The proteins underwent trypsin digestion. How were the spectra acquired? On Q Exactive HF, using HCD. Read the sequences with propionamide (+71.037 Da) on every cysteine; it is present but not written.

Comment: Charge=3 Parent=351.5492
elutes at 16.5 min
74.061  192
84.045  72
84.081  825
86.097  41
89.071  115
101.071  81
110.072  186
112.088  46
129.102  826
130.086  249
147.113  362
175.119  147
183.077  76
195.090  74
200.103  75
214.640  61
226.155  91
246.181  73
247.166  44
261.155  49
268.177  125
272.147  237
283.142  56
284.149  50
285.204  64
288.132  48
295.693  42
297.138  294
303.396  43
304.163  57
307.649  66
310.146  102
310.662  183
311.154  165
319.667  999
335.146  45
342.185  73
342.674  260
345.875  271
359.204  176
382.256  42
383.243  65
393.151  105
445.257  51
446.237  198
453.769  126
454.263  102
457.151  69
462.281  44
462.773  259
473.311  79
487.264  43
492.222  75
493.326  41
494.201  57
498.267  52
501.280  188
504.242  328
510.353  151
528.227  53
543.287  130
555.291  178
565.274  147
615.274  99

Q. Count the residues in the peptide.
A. Number of residues: 11.

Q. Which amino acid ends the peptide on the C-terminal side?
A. Lysine (K)

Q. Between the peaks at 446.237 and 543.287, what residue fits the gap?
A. Between the peaks lies a gap of 97.050, matching proline (P), for which the residue mass is 97.053.

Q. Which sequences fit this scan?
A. KRPKPGGAGGK
Confidence: 99%
Alternatives: n/a

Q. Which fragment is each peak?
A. 129.10 -> y1-18 | 84.08 -> imm K-17 | 147.11 -> y1 | 345.88 -> precursor-17^3+ | 462.77 -> y10^2+ | 130.09 -> y1-17 | 272.15 -> y7^2+ | 446.24 -> y6 | 74.06 -> y1^2+ | 510.35 -> b4 | 543.29 -> y7 | 453.77 -> b10^2+ | 268.18 -> b2-17 | 454.26 -> y10-17^2+ | 285.20 -> b2 | 283.14 -> int. PGGA | 445.26 -> b10-17^2+ | 261.16 -> y3 | 112.09 -> imm R-17 | 247.17 -> b4-17^2+ | 382.26 -> b3 | 295.69 -> b5-17^2+ | 493.33 -> b4-17

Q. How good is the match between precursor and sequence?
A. Against the calculated m/z of 351.5490, the error is +0.7 ppm.

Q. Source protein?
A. BUD13 homolog (BUD13, Q9BRD0), residues 37 to 47.